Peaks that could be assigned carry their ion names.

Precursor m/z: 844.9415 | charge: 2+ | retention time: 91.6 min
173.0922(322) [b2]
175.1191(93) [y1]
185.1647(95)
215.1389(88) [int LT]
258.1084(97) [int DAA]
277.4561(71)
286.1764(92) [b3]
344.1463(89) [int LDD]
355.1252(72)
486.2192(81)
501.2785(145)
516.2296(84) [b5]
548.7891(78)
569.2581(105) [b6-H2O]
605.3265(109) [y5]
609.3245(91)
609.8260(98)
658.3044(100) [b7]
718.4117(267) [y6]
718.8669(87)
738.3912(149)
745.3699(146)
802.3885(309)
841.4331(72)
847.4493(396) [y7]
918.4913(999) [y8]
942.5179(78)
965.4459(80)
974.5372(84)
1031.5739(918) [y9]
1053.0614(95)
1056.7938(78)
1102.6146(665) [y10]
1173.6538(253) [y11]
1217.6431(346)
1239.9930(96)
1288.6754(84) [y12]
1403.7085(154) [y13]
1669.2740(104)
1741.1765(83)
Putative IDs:
1. TALDDAAIAELTELSR - 99%
Mods: none
Elemental formula: C71H121N19O28
Calculated monoisotopic mass: 1687.8628 Da
Bonds covered: 11 of 15
Protein match: Transposase (THSYN_29960, A0A2K8UI18)
Protein positions: 304-319
Species: Candidatus Thiodictyon
Residues whose order the peaks leave open: T1-A2, T12-S15

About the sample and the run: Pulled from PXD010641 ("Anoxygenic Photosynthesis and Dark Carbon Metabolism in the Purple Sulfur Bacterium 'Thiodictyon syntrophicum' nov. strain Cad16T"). Material from Candidatus Thiodictyon syntrophicum str. Cad16 was analysed. Purple sulfur bacterium str. Cad16T cultures were incubated in dialysis bags in the Lake Cadagno chemocline for three months. Samples were taken during day (light) and night (dark) to compare the proteome by label-free quantitative proteomics. Enzyme: trypsin. Fragmentation by HCD; spectra measured on Q Exactive.